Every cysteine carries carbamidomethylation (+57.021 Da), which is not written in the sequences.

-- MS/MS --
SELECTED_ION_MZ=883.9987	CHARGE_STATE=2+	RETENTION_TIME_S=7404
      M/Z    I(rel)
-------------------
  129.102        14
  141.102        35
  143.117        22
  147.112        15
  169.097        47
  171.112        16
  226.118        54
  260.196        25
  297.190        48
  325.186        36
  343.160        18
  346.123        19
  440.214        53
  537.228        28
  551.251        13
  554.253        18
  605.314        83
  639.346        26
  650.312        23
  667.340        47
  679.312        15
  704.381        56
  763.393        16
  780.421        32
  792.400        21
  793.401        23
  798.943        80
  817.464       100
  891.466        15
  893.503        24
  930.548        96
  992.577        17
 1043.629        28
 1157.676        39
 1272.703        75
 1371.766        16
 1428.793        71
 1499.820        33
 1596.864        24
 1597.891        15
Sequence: AVPAGVDNLILVSEEIK
Confidence: near certain
Modified residues: none
Elemental formula: C79H135N19O26
Theoretical neutral mass: 1765.9826 Da
Error: +0.2 ppm
Backbone bonds with an ion: 13 of 16
Source protein: ADD (MEDL_12448, A0A8S3QPR8)
Protein positions: 317-333
Neutral mass: 1765.983 Da
Ions assigned: 129.102 y1-H2O, 141.102 internal PA-CO, 143.117 a2, 147.112 y1, 169.097 internal PA, 171.112 b2, 226.118 internal PAG, 260.196 y2, 325.186 internal VPAG, 343.160 internal DNL, 346.123 internal SEE, 440.214 internal PAGVD, 554.253 internal PAGVDN, 605.314 y5, 704.381 y6, 798.943 y15²⁺, 817.464 y7, 930.548 y8, 1043.629 y9, 1157.676 y10, 1272.703 y11, 1371.766 y12, 1428.793 y13, 1499.820 y14, 1596.864 y15

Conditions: Organism(s): Mytilus edulis. The study tests how isolated mitochondria of the blue mussel respond to acute hypoxia-reoxygenation stress (10 min anoxia then 15 min reoxygenation) compared with normoxic controls. Enriched mitochondrial phosphoproteins were analysed by label-free LC-MS/MS in five biological replicates per condition. Peptides were generated by digestion with trypsin. Measured on Q Exactive.